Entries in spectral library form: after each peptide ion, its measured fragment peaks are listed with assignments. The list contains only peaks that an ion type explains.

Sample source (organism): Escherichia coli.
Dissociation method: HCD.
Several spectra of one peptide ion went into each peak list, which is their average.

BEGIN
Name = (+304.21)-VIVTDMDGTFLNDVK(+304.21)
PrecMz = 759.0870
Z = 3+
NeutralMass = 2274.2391
#mass;I(rel);assignment
451.317;1.00;y1
404.279;0.94;b1
517.364;0.74;b2
616.433;0.53;b3
832.509;0.52;b5
550.386;0.50;y2
779.456;0.45;y4
1218.638;0.32;b9-18
305.210;0.31;whole tag
104.053;0.31;immonium M
665.414;0.26;y3
892.541;0.20;y5
1078.578;0.20;b7
1135.598;0.15;b8
963.552;0.14;b6
1236.647;0.14;b9
717.478;0.14;b4
762.433;0.12;y4-17
230.079;0.12;int. ND
217.082;0.11;int. TD
END
Reliability: 99%

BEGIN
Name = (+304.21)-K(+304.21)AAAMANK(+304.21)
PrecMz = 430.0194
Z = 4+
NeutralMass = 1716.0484
#mass;I(rel);assignment
440.296;1.00;b3(2+)
475.815;0.89;b4(2+)
404.778;0.60;b2(2+)
104.053;0.50;immonium M
369.259;0.49;b1(2+)
451.317;0.39;y1
305.211;0.31;whole tag
565.363;0.17;y2
541.336;0.16;b5(2+)
END
Reliability: 99%

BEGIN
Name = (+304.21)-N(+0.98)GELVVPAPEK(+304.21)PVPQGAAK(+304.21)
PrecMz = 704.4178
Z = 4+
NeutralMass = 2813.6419
#mass;I(rel);assignment
719.392;1.00;b4
818.461;0.91;b5
451.320;0.82;y1
305.212;0.77;whole tag
606.307;0.67;b3
420.240;0.55;b1
875.535;0.53;y6
438.269;0.34;y6(2+)
949.576;0.32;y13(2+)
917.531;0.31;b6
522.358;0.27;y2
865.532;0.25;y11(2+)
END
Reliability: 99%